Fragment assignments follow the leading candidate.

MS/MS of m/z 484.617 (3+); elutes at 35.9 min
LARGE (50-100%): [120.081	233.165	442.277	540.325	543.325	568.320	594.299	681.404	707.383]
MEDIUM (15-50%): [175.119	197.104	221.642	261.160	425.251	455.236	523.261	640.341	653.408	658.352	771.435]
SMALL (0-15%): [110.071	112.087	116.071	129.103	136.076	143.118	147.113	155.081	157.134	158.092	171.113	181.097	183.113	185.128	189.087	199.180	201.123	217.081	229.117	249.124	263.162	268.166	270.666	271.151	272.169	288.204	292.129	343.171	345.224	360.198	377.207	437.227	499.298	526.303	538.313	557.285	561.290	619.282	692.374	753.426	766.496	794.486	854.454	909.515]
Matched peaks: R-NH3 immonium (112.087), GL-CO internal (143.118), PG internal (155.081), y1-NH3 (158.092), GL internal (171.113), y1 (175.119), SL-H2O internal (183.113), DT-CO internal (189.087), SL internal (201.123), DT internal (217.081), y4^2 (221.642), LD internal (229.117), y5-H2O^2 (263.162), PGL internal (268.166), b2 (271.151), y5^2 (272.169), y2 (288.204), y3 (345.224), y4-NH3 (425.251), b4-H2O (437.227), y4 (442.277), b4 (455.236), y5-NH3 (526.303), a5 (540.325), y5 (543.325), b5 (568.320), y6-H2O (640.341), a6 (653.408), y6 (658.352), b6 (681.404), y7-H2O (753.426), a7 (766.496), y7 (771.435), b7 (794.486), b8 (909.515)
Peptide: (+57.02)-GRPSLILDTPGLR
Certainty: 60%
Not ruled out: other [40%]
Measured neutral mass: 1450.829 Da

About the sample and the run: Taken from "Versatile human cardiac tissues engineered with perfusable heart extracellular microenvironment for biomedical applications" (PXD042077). Organism: Sus scrofa domesticus. Decellularized porcine heart extracellular matrix (HEM) hydrogel, used as a scaffold for engineered human cardiac tissues, was profiled by bottom-up proteomics. The design tests reproducibility across production batches from one donor (A#1–A#3) and across different donor hearts (A, B, C). Porcine hearts decellularized and processed to ECM hydrogel; bottom-up proteomics digestion; LC-MS/MS on Q Exactive HF. Recorded for this sample: material: decellularized heart extracellular matrix hydrogel. The proteins underwent trypsin digestion. The spectra come from Q Exactive HF, and fragmentation was by HCD.